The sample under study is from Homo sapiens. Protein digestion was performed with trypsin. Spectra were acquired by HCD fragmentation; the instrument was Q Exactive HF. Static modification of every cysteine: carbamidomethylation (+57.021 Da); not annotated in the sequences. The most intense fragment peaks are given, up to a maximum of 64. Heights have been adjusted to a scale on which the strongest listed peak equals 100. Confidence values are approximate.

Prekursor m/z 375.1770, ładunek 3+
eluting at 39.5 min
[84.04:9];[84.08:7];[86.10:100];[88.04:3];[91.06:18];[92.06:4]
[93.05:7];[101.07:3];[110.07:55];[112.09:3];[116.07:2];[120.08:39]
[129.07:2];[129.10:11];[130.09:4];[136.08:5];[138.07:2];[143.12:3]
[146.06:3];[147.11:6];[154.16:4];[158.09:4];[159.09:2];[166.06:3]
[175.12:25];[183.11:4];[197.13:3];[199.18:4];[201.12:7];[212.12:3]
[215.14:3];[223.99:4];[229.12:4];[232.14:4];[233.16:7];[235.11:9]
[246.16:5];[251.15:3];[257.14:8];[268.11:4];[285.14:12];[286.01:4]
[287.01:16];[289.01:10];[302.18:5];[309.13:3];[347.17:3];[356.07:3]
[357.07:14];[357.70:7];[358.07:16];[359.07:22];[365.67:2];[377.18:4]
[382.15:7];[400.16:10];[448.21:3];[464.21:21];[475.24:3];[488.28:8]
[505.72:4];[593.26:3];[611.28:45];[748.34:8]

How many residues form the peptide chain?
Residues: 9.

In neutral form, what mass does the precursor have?
The value is 1122.509 Da, the product of (m/z − 1.00728) and 3.

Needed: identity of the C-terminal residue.
R, arginine.

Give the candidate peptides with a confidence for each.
{"LDFHFSSDR": 0.99}

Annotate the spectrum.
86.10: L/I immonium, 110.07: H immonium, 611.28: y5, 120.08: F immonium, 175.12: y1, 464.21: y4, 285.14: internal FH, 400.16: internal DFH, 235.11: internal FS, 257.14: internal FH-CO, 748.34: y6, 201.12: a2, 229.12: b2, 377.18: y3, 505.72: y8²⁺, 158.09: y1-NH3, 88.04: D immonium, 112.09: R-NH3 immonium, 593.26: y5-H2O, 448.21: y7²⁺, 365.67: y6-H2O²⁺

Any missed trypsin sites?
No missed cleavages.

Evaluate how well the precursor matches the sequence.
The deviation from the calculated m/z of 375.1771 is -0.2 ppm.

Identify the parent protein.
Inhibin beta C chain (INHBC, P55103), residues 114 to 122.